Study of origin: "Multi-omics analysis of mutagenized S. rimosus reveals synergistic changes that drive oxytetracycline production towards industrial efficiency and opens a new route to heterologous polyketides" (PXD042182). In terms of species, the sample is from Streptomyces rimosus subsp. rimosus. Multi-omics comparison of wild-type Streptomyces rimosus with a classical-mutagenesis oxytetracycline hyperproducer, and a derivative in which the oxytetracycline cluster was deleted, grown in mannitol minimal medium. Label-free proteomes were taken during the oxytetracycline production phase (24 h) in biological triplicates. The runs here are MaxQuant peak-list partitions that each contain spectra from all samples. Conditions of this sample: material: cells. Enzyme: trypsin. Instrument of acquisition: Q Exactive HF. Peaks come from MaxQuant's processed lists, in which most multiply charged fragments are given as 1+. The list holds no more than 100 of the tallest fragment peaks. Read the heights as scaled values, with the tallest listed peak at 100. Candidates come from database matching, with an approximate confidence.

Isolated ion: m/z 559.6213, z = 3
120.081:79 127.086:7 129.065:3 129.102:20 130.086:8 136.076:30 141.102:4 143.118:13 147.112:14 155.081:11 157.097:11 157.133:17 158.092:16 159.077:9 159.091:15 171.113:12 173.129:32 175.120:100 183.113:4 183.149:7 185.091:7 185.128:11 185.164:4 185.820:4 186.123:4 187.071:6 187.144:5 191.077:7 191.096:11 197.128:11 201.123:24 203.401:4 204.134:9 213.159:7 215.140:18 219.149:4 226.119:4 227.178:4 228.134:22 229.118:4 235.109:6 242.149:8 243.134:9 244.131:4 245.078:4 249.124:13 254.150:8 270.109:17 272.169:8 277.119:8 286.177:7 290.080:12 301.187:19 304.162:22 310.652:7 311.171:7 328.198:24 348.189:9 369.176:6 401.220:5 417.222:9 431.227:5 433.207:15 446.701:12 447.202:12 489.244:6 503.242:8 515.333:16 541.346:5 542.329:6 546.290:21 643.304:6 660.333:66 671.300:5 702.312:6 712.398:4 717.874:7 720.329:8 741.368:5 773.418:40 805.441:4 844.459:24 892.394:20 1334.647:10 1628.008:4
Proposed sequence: FEDGTLGLALNLEER
Estimated confidence: 99%
Theoretical neutral mass: 1675.8417 Da
Error: +0.2 ppm
Bond coverage: 9 of 14
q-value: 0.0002
Source protein: ATP synthase subunit alpha (atpA, A0ABY3Z0A8)
Species: Streptomyces rimosus
Neutral mass: 1675.842 Da
Order taken from the database: F1-E2, D3-G7
Marked peaks:
120.08	immonium F
158.09	y1-NH3
175.12	y1
242.15	int GLA
249.12	a2
277.12	b2
304.16	y2
433.21	y3
546.29	y4
643.30	y5-NH3
660.33	y5
702.31	b7-H2O
720.33	b7
773.42	y6
844.46	y7